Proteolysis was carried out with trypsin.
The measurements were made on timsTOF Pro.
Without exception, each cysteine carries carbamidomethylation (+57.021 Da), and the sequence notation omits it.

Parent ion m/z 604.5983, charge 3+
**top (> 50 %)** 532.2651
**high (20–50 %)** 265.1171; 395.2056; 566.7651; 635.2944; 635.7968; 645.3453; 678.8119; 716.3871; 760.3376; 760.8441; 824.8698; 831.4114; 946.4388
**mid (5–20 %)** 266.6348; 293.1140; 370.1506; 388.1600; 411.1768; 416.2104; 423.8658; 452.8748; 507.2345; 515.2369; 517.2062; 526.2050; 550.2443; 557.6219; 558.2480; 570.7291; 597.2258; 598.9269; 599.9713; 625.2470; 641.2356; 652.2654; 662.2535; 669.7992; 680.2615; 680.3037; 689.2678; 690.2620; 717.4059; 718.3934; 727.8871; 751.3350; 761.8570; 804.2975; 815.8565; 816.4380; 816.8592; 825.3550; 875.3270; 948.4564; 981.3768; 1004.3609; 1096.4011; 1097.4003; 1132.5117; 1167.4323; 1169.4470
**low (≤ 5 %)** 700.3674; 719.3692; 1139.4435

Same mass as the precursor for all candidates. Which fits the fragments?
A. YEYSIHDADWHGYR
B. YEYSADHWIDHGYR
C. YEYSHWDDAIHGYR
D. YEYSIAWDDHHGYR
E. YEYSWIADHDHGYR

C

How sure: almost certain, 99%
Fragment matches:
* 265.12 = a2
* 266.63 = y4++
* 293.11 = b2
* 370.15 = internal-YSH-H2O
* 388.16 = internal-YSH
* 395.21 = y3
* 411.18 = internal-SHW
* 416.21 = y7++
* 452.87 = y11+++
* 515.24 = y4-NH3
* 517.21 = internal-EYSH
* 526.21 = internal-SHWD
* 532.27 = y4
* 550.24 = y13+++
* 558.25 = y9-NH3++
* 566.77 = y9++
* 598.93 = prec-NH3+++
* 635.29 = y10++
* 635.80 = y10++ 13C
* 645.35 = y5
* 662.25 = b5-H2O
* 669.80 = y11-H2O++
* 678.81 = y11++
* 680.26 = b5
* 716.39 = y6
* 751.34 = y12-H2O++
* 760.34 = y12++
* 760.84 = y12++ 13C
* 815.86 = y13-H2O++
* 824.87 = y13++
* 831.41 = y7
* 946.44 = y8
* 981.38 = b7
* 1096.40 = b8
* 1097.40 = b8 13C
* 1132.51 = y9
* 1139.44 = a9
* 1167.43 = b9